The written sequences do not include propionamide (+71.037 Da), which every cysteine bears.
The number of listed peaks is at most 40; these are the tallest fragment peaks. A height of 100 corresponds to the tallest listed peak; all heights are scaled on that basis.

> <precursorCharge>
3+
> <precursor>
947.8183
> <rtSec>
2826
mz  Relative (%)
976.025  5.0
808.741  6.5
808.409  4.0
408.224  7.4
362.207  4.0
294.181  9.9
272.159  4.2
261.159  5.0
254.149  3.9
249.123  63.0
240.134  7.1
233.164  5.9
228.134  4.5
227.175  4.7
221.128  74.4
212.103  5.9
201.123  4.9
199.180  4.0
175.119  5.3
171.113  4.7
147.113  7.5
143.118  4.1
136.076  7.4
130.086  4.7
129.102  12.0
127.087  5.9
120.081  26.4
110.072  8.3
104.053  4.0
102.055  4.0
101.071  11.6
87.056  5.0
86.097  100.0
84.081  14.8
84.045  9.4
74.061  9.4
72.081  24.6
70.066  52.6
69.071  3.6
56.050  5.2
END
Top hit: TFIGPGGNM[+15.9949]PGYLRPETAQGIFLNFK
Chance of being right: 90%
Chemical formula: C131H197N33O36S
Theoretical neutral mass: 2840.4320 Da
Share of listed intensity explained: 82%
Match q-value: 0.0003
Protein match: Glycine--tRNA ligase (GARS1, P41250)
Taxon: Homo sapiens
Order taken from the database: T1-F2, G4-M9, P10-F22
Peaks accounted for:
70.066 → immonium P
74.061 → y1^2
84.045 → immonium E-H2O
84.081 → immonium K-NH3
86.097 → immonium L/I
87.056 → immonium N
101.071 → immonium Q
102.055 → immonium E
104.053 → immonium M
120.081 → immonium F
129.102 → y1-H2O
130.086 → y1-NH3
136.076 → immonium Y
143.118 → int. IG-CO
147.113 → y1
171.113 → int. IG
212.103 → int. GPG
221.128 → a2
228.134 → int. LN
249.123 → b2
261.159 → y4^2
294.181 → y2
362.207 → b3
408.224 → y3
976.025 → y17^2

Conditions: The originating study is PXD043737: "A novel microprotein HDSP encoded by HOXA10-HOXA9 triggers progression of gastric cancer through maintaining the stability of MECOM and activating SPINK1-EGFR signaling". Sample source (organism): Homo sapiens. The peptides result from digestion with trypsin. Setup: Q Exactive HF, HCD.